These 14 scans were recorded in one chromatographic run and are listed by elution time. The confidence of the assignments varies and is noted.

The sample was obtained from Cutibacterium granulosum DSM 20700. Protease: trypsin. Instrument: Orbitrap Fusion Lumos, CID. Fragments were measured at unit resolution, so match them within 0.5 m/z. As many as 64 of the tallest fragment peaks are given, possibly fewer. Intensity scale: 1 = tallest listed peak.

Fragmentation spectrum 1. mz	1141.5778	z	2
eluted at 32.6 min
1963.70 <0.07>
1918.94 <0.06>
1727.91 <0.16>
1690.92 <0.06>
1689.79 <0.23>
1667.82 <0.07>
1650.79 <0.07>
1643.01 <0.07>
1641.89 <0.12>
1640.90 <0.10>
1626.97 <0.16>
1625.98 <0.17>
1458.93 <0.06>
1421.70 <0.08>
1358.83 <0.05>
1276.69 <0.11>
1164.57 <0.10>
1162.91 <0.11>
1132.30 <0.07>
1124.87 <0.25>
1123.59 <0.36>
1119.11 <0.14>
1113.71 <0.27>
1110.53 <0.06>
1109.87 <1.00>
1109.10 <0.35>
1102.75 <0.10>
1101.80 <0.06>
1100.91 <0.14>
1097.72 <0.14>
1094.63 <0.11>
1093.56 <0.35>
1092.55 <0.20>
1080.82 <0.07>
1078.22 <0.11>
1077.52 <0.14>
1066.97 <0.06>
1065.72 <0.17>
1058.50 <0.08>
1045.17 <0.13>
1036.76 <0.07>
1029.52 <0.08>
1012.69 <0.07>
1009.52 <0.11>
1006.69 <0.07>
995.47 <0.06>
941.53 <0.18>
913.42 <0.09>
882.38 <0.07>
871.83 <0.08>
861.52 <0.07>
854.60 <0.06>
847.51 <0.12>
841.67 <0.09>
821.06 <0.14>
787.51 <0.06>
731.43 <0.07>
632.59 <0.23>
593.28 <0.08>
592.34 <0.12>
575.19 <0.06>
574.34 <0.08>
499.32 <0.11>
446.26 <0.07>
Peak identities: 446.26 y4+, 632.59 y6+, 731.43 y7+, 1036.76 y10+, 1093.56 y11+, 1164.57 y12+, 1421.70 y14+, 1077.52 y22++, 592.34 b6+, 861.52 b9+, 1650.79 b17+, 1276.69 y13-NH3+, 574.34 b6-H2O+, 1918.94 b20-NH3+, 1094.63 y11+ M+1
Proposed peptide: KGSAFTPATQQ[Deamidated]AGGM[Oxidation]TVSVVGDR
Conf.: 0.60
Could also be: KGSAFTPATQ[Deamidated]QAGGM[Oxidation]TVSVVGDR (0.15); KGSAFTPATQQAGGM[Oxidation]TVSVVGDR isolated at M+1 (0.15)

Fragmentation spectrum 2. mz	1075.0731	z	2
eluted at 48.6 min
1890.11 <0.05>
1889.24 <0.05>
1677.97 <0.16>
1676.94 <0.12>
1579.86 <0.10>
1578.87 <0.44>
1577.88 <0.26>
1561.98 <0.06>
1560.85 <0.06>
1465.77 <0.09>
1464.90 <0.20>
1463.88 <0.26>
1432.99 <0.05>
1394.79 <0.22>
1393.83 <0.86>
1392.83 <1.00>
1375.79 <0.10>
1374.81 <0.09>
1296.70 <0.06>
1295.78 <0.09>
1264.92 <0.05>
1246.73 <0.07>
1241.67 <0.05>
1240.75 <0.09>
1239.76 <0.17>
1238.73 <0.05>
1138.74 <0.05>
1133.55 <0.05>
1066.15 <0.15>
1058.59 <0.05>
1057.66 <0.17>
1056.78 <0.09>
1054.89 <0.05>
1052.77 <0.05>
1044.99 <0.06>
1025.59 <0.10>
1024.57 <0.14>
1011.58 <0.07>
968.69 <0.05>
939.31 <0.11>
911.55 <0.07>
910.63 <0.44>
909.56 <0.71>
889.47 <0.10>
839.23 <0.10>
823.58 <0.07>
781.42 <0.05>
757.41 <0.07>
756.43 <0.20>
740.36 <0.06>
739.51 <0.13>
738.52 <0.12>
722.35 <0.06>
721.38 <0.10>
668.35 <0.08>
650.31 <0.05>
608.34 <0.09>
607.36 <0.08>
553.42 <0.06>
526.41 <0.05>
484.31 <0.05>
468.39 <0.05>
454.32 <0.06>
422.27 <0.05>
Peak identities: 909.56 y8+, 1024.57 y9+, 1238.73 y11+, 1295.78 y12+, 1392.83 y13+, 1463.88 y14+, 1577.88 y15+, 1676.94 y16+, 839.23 y16++, 939.31 y18++, 756.43 b8+, 1011.58 b11+, 1239.76 b13+, 1374.81 y13-H2O+, 1375.79 y13-NH3+, 1560.85 y15-NH3+, 454.32 b5-H2O+, 553.42 b6-H2O+, 668.35 b7-NH3+, 738.52 b8-H2O+, 739.51 b8-NH3+, 740.36 b8-NH3+ M+1, 757.41 b8+ M+1, 1025.59 y9+ M+1, 1240.75 b13+ M+1, 1296.70 y12+ M+1, 1393.83 y13+ M+1, 1464.90 y14+ M+1, 1561.98 y15-NH3+ M+1
Proposed peptide: TGLSIVNAPGTIDSGYRGEIK isolated at M+1
Conf.: 0.98
Organism: Cutibacterium granulosum

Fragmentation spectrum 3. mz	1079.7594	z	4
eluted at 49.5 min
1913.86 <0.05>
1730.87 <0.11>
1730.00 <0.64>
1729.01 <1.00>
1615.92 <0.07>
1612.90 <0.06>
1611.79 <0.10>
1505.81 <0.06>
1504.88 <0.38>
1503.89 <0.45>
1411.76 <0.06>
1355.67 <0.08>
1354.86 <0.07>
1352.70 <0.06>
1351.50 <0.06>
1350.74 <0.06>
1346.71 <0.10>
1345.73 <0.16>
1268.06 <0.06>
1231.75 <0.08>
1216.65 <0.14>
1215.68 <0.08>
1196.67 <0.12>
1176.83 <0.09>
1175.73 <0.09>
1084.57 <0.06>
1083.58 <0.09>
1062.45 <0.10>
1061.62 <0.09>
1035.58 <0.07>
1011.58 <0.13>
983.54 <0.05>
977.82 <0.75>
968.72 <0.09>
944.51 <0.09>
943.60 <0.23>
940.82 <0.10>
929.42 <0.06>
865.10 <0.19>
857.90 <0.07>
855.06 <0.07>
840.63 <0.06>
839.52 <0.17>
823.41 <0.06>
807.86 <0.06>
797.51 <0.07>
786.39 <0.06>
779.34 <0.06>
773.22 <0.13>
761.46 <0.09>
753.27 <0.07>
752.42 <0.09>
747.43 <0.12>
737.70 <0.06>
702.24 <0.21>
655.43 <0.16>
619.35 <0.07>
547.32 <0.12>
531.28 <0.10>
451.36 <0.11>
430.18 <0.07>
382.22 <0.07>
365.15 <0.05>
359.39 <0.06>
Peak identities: 531.28 y5+, 839.52 y8+, 968.72 y9+, 1083.58 y10+, 1196.67 y11+, 1354.86 y13+, 1615.92 y15+, 761.46 b7+, 1345.73 b12+, 737.70 b14++, 773.22 b15++, 940.82 b18++, 1062.45 b20++, 365.15 b4-H2O+, 702.24 y7+ or b13++, 840.63 y8+ M+1, 1084.57 y10+ M+1, 1346.71 b12+ M+1, 1355.67 y13+ M+1
Proposed peptide: GSTHQLHEQLVDGAASTFDKYQVSVTC[Carbamidomethyl]SAIDEHGNPTGEK isolated at M+2
Conf.: 0.60
Could also be: GSTHQLHEQ[Deamidated]LVDGAASTFDKYQVSVTC[Carbamidomethyl]SAIDEHGNPTGEK isolated at M+1 (0.20); GSTHQ[Deamidated]LHEQLVDGAASTFDKYQVSVTC[Carbamidomethyl]SAIDEHGNPTGEK isolated at M+1 (0.10)

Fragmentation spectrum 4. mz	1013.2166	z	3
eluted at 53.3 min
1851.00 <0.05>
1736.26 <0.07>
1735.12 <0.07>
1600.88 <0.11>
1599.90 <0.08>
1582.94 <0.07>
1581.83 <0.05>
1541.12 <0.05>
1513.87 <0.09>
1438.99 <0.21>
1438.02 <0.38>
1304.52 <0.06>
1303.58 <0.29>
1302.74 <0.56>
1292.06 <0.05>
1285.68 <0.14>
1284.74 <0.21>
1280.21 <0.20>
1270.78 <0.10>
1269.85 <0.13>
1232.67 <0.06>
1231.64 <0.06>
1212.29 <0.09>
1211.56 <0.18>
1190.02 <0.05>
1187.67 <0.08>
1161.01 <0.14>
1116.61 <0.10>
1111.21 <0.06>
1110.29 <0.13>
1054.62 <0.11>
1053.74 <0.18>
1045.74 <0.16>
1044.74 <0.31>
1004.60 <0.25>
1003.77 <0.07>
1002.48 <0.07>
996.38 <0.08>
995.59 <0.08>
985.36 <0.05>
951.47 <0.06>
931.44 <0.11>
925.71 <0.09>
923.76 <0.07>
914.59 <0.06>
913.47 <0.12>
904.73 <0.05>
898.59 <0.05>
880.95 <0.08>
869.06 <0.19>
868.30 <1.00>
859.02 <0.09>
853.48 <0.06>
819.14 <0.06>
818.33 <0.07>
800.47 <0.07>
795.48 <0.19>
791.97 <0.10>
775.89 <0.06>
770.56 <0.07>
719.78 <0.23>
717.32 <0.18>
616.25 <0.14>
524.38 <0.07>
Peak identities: 1044.74 y10+, 1269.85 y12+, 1438.02 y14+, 719.78 y14++, 1735.12 y17+, 868.30 y17++, 925.71 y18++, 1053.74 y21++, 1110.29 y22++, 1161.01 y23++, 1211.56 y24++, 1280.21 y25++, 616.25 b5+, 717.32 b6+, 818.33 b7+, 931.44 b8+, 1002.48 b9+, 1116.61 b10+, 1187.67 b11+, 1599.90 b15+, 913.47 b8-H2O+, 1284.74 b12-H2O+, 1581.83 b15-H2O+, 914.59 b8-H2O+ M+1, 1270.78 y12+ M+1, 1438.99 y14+ M+1, 1736.26 y17+ M+1
Proposed peptide: SYEVHTTLANADPSLPAPKPLVTSISTVK isolated at M+1
Conf.: 0.99

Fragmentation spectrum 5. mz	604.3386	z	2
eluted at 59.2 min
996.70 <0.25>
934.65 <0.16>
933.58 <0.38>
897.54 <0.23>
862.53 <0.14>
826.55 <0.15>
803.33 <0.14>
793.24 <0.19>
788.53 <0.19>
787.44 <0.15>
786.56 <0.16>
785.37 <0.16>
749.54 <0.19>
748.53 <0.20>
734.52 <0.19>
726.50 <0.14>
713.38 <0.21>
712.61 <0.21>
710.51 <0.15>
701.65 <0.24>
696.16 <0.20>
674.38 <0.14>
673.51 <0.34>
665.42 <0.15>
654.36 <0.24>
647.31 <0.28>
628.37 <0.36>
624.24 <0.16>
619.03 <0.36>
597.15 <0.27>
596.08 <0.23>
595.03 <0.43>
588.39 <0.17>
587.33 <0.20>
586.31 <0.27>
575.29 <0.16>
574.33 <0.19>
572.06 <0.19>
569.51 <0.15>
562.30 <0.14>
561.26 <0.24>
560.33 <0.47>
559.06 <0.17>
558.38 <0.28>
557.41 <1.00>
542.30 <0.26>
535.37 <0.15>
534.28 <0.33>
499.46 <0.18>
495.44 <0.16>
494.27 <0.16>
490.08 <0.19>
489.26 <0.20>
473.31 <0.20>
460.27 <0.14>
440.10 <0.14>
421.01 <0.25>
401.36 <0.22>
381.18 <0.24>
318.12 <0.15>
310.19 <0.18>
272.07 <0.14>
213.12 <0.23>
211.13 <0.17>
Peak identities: 473.31 y4+, 560.33 y5+, 673.51 y6+, 933.58 y8+, 534.28 b4+, 647.31 b5+, 862.53 b7+, 542.30 y5-H2O+, 595.03 precursor-H2O++, 535.37 b4+ M+1, 674.38 y6+ M+1, 934.65 y8+ M+1
Proposed peptide: IC[Carbamidomethyl]FLISQGLR isolated at M+1
Conf.: 0.99
Organism: Cutibacterium granulosum

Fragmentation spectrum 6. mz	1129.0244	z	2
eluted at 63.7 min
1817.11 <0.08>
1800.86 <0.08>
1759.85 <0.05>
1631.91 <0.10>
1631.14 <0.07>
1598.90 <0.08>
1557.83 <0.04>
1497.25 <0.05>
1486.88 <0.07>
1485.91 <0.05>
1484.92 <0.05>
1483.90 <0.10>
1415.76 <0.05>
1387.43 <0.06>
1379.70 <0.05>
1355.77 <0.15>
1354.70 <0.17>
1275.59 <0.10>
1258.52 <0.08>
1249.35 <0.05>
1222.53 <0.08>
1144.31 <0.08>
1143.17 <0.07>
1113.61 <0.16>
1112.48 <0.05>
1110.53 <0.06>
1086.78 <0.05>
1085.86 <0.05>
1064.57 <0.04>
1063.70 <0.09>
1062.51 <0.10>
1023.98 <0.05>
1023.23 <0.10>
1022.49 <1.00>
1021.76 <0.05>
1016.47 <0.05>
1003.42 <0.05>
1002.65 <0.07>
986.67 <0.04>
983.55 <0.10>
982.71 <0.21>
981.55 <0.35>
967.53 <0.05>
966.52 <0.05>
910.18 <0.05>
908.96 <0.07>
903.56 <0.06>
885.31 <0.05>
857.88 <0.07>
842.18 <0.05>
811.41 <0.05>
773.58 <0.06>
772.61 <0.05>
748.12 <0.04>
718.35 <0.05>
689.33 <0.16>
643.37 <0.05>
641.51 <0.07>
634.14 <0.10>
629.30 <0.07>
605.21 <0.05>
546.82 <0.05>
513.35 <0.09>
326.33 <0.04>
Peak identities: 634.14 y5+, 981.55 y8+, 1112.48 y9+, 1354.70 y12+, 1483.90 y13+, 1817.11 y15+, 908.96 y15++, 773.58 b6+, 1016.47 b9+, 1144.31 b10+, 1275.59 b11+, 1485.91 b13+, 1062.51 y18-H2O++, 885.31 b7-NH3+, 1258.52 b11-NH3+, 982.71 y8+ M+1, 1355.77 y12+ M+1, 1484.92 y13+ M+1
Proposed peptide: NVPEWFEGGQMPLHMQMPK isolated at M+1
Conf.: 0.95
Could also be: NVPEWFEGGQMPLHMQ[Deamidated]MPK (0.05)
Organism: Cutibacterium granulosum

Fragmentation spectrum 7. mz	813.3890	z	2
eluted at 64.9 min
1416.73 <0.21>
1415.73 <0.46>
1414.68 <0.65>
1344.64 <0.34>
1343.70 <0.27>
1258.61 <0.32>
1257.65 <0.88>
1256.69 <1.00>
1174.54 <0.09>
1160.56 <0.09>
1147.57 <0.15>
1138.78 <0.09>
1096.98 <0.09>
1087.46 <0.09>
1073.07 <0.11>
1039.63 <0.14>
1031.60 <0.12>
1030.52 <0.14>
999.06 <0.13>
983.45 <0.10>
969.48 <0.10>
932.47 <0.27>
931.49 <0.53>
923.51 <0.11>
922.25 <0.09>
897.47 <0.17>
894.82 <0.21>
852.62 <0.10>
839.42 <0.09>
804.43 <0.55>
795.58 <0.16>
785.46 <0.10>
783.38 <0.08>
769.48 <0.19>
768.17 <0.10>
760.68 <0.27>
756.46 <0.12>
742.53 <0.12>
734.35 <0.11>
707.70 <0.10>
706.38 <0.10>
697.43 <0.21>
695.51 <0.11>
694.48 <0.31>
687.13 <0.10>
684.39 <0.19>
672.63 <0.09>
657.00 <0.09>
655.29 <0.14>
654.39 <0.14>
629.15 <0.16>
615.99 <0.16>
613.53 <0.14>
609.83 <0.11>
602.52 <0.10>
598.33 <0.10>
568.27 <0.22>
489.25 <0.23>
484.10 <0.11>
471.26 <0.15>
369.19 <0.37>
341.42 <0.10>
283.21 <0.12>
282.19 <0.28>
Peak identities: 568.27 y4+, 697.43 y5+, 931.49 y7+, 1030.52 y8+, 1256.69 y10+, 629.15 y10++, 1343.70 y11+, 672.63 y11++, 1414.68 y12+, 282.19 b3+, 369.19 b4+, 694.48 b7+, 839.42 b8-H2O+, 1039.63 b10-H2O+, 695.51 b7+ M+1, 932.47 y7+ M+1, 1257.65 y10+ M+1, 1415.73 y12+ M+1
Proposed peptide: PIASPEVYAEMFDR isolated at M+1
Conf.: 0.99

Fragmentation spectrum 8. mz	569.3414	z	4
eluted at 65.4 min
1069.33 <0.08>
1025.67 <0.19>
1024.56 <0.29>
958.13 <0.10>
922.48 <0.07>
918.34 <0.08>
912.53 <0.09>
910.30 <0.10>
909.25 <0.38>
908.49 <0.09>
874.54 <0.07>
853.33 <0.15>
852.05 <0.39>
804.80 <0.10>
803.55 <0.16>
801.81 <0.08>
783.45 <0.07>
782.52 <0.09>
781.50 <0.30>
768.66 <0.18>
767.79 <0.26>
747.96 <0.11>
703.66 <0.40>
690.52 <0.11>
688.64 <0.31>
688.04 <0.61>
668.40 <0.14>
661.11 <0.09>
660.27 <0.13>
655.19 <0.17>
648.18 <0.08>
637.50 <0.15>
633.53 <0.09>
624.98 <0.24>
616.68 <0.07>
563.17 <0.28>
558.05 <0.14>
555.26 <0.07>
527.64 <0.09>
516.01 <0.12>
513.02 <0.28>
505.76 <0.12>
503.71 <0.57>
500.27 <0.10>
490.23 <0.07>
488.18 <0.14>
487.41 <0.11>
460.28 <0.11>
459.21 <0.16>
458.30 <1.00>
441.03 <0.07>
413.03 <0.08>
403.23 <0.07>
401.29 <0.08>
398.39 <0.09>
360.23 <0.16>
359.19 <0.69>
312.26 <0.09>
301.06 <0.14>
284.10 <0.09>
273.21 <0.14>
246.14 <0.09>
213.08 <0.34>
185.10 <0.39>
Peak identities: 246.14 y2+, 359.19 y3+, 458.30 y4+, 783.45 y7+, 624.98 y11++, 688.04 y18+++, 213.08 b2+, 312.26 b3+, 781.50 b7+, 688.64 b12++, 852.05 b15++, 908.49 b16++, 958.13 b17++, 185.10 a2+, 284.10 a3+, 668.40 y6+ or b6+, 803.55 y14++ or b14++, 360.23 y3+ M+1, 459.21 y4+ M+1, 782.52 b7+ M+1
Proposed peptide: LVVIDKIPFPRPDDPLVLAR isolated at M+1
Conf.: 0.99

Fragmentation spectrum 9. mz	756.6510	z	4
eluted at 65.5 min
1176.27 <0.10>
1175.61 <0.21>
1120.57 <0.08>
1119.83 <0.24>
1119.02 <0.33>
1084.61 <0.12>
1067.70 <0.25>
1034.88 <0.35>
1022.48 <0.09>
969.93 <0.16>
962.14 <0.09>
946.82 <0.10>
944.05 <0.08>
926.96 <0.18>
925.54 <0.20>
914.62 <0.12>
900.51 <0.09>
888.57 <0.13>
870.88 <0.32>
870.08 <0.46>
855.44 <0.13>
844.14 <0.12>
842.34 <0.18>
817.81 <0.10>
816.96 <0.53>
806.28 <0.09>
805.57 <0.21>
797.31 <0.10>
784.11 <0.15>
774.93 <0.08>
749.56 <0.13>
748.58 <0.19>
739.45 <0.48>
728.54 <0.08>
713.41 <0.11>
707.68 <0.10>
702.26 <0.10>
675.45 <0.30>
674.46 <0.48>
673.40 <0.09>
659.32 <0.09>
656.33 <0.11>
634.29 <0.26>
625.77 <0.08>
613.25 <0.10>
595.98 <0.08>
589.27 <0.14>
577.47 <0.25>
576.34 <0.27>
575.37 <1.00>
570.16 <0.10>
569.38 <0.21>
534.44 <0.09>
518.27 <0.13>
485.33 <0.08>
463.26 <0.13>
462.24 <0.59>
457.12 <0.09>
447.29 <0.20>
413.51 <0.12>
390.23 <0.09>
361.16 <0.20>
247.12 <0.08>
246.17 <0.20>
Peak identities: 246.17 y2+, 361.16 y3+, 462.24 y4+, 575.37 y5+, 674.46 y6+, 569.38 y11++, 805.57 y15++, 870.08 y16++, 969.93 y18++, 1034.88 y19++, 485.33 b4+, 1084.61 b9+, 844.14 b14++, 1119.02 b20++, 816.96 b22+++, 1120.57 y11-NH3+, 713.41 a6+, 463.26 y4+ M+1, 576.34 y5+ M+1
Proposed peptide: RSQLQQTLESLELC[Carbamidomethyl]QAHVGGLVLTDAR isolated at M+1
Conf.: 0.80
Could also be: RSQLQQTLESLELC[Carbamidomethyl]Q[Deamidated]AHVGGLVLTDAR (0.20)

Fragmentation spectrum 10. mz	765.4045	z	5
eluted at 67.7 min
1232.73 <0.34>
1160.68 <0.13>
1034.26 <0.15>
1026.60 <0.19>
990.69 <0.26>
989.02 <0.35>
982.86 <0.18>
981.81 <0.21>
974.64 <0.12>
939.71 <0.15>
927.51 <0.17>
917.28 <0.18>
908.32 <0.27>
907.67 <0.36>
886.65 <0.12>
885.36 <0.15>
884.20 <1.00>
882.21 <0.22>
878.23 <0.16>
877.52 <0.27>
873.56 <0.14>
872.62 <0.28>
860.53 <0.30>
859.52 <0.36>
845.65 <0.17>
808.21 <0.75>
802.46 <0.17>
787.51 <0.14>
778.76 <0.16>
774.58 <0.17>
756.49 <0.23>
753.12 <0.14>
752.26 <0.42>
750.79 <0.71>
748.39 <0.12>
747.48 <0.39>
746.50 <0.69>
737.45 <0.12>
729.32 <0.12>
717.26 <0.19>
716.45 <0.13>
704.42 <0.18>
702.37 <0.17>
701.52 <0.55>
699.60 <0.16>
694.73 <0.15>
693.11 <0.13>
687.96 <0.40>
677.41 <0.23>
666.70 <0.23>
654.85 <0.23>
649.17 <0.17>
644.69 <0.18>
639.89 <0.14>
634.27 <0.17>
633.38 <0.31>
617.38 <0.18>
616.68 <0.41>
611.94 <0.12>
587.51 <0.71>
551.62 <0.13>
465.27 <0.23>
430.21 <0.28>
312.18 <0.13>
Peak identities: 716.45 y5+, 927.51 y8+, 917.28 y15++, 981.81 y16++, 687.96 y17+++, 750.79 y19+++, 1160.68 y20++, 808.21 y21+++, 845.65 y22+++, 884.20 y23+++, 907.67 y24+++, 465.27 b4+, 633.38 b6+, 746.50 b7+, 859.52 b8+, 430.21 b8++, 974.64 b9+, 587.51 b11++, 701.52 b13++, 752.26 b14++, 787.51 b15++, 756.49 y6-NH3+, 872.62 b17-H2O++, 634.27 b6+ M+1, 747.48 b7+ M+1
Proposed peptide: HIDVPALLDQADLTATSVEPWRPQQLPGGLQHYR isolated at M+1
Conf.: 0.98
Organism: Cutibacterium granulosum

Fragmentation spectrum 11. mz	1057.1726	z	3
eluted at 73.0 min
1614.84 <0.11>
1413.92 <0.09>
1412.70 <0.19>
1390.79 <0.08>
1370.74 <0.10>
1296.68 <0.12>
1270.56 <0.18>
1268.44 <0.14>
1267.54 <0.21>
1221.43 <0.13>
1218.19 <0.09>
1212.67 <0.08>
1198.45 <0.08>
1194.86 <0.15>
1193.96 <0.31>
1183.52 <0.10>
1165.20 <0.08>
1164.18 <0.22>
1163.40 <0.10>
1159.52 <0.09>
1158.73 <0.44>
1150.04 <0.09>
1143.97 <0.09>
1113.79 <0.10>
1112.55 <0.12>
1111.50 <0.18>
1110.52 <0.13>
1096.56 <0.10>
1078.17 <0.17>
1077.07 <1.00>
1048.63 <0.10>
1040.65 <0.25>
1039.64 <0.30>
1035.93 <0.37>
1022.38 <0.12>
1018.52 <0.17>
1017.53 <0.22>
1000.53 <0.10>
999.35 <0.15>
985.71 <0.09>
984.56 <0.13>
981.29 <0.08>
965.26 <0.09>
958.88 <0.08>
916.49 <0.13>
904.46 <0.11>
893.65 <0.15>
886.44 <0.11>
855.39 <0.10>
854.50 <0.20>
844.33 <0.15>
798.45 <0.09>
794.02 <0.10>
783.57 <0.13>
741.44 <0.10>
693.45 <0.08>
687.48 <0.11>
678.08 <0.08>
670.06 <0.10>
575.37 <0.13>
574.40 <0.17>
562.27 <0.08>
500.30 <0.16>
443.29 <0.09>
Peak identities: 984.56 y19++, 1193.96 y23++, 783.57 b6+, 854.50 b7+, 1017.53 b8+, 1110.52 b20++, 1096.56 b9-H2O+, 1183.52 b10-H2O+, 1267.54 y24++ or b23-H2O++, 855.39 b7+ M+1, 1018.52 b8+ M+1
Proposed peptide: YLLDMFAYPSGDLHMGHAEAFAIGDVTAR isolated at M+1
Conf.: 0.55

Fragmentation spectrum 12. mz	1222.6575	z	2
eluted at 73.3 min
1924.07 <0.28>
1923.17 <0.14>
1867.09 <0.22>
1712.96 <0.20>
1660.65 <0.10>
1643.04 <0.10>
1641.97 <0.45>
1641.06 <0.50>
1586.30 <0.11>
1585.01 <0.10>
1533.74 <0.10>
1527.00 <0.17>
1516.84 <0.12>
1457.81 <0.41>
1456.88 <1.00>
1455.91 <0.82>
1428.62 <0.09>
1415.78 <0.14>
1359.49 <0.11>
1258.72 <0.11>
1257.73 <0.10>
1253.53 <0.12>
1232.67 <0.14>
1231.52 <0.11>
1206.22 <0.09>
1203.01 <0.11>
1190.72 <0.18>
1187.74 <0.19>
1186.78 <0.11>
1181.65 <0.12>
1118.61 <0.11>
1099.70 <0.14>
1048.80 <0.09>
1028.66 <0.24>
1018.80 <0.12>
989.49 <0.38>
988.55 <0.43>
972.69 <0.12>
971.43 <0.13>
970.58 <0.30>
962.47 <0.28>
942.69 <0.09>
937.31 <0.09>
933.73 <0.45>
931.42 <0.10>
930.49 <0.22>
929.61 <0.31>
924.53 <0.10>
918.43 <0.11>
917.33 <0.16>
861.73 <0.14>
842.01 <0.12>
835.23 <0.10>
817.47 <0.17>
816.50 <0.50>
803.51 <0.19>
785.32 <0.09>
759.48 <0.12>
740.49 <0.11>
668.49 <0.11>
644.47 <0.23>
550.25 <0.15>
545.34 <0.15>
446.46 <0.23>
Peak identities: 446.46 y4+, 545.34 y5+, 644.47 y6+, 759.48 y7+, 816.50 y8+, 929.61 y9+, 1028.66 y10+, 1099.70 y11+, 1186.78 y12+, 1455.91 y15+, 1527.00 y16+, 1641.06 y18+, 933.73 y21++, 1923.17 y22+, 1018.80 y23++, 803.51 b8+, 988.55 b11+, 1415.78 b16+, 970.58 b11-H2O+, 1257.73 y13+ or b14+, 817.47 y8+ M+1, 930.49 y9+ M+1, 971.43 b11-H2O+ M+1, 1641.97 y18+ M+1
Proposed peptide: LM[Oxidation]FLGPGAGGAPTASAVLGDVVTVAR isolated at M+1
Conf.: 0.99

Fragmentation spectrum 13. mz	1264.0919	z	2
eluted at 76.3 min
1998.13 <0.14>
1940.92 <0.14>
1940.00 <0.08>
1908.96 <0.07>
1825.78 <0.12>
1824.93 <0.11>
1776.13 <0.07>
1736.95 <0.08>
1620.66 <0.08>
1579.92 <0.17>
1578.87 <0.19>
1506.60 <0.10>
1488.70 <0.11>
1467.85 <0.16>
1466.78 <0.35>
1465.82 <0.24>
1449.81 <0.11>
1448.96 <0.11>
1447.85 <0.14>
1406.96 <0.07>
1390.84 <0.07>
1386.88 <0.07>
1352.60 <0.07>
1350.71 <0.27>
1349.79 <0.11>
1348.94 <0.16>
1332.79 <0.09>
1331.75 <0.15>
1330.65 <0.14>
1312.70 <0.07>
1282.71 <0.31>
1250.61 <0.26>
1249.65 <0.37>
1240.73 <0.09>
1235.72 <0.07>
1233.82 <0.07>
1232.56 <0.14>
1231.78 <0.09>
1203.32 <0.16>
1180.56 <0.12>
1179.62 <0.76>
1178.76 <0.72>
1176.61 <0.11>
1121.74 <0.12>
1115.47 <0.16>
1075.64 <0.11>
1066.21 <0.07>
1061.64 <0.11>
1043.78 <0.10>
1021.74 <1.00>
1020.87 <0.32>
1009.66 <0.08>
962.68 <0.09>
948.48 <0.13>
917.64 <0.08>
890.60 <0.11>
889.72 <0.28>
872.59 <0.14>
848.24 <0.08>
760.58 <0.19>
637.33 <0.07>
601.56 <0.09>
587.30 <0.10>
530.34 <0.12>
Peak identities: 530.34 y5+, 601.56 y6+, 889.72 y8+, 1020.87 y9+, 1121.74 y10+, 1178.76 y11+, 1249.65 y12+, 1350.71 y13+, 1465.82 y14+, 1578.87 y15+, 1824.93 y17+, 1940.00 y18+, 587.30 b5+, 948.48 b8+, 1061.64 b9+, 1176.61 b10+, 1348.94 b12+, 1506.60 b14+, 872.59 y8-NH3+, 1231.78 y12-H2O+, 1447.85 y14-H2O+, 1043.78 b9-H2O+, 1330.65 b12-H2O+, 1488.70 b14-H2O+, 1908.96 b17-NH3+, 890.60 y8+ M+1, 1250.61 y12+ M+1, 1349.79 b12+ M+1, 1448.96 y14-H2O+ M+1, 1579.92 y15+ M+1, 1825.78 y17+ M+1
Proposed peptide: TC[Carbamidomethyl]LLVDDMIDTAGTMC[Carbamidomethyl]QAAQALK isolated at M+1
Conf.: 0.99
Organism: Cutibacterium granulosum

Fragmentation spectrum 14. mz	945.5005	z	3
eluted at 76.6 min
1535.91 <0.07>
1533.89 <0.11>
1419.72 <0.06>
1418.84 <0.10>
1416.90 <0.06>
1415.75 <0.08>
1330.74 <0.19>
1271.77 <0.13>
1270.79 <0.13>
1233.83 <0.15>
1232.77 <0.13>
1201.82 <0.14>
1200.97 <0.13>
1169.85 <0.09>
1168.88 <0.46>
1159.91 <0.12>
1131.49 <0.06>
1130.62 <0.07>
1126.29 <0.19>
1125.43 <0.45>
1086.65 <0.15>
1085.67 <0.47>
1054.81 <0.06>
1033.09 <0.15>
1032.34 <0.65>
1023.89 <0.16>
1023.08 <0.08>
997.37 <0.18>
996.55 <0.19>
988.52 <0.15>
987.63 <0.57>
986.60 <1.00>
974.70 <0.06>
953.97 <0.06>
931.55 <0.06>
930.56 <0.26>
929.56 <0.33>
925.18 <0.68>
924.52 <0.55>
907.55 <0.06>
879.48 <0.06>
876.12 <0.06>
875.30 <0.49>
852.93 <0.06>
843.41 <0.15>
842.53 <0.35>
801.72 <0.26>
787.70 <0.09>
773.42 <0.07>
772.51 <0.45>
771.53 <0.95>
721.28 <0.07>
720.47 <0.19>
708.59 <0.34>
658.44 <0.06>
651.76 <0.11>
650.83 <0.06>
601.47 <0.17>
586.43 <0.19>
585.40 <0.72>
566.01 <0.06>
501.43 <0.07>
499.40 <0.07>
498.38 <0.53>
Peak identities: 498.38 y4+, 585.40 y5+, 771.53 y6+, 842.53 y7+, 929.56 y8+, 986.60 y9+, 1085.67 y10+, 1232.77 y11+, 1418.84 y12+, 1533.89 y13+, 720.47 b6+, 501.43 b9++, 1130.62 b10+, 566.01 b10++, 1201.82 b11+, 601.47 b11++, 650.83 b12++, 1415.75 b13+, 708.59 b13++, 801.72 b14++, 875.30 b15++, 924.52 b16++, 996.55 b18++, 1032.34 b19++, 1125.43 b20++, 1168.88 b21++, 1023.08 b19-H2O++, 499.40 y4+ M+1, 586.43 y5+ M+1, 721.28 b6+ M+1, 772.51 y6+ M+1, 843.41 y7+ M+1, 987.63 y9+ M+1, 1086.65 y10+ M+1, 1416.90 b13+ M+1, 1419.72 y12+ M+1
Proposed peptide: IDRPTHPLAEAVDWFVGSAWSPLIR isolated at M+1
Conf.: 0.99
Organism: Cutibacterium granulosum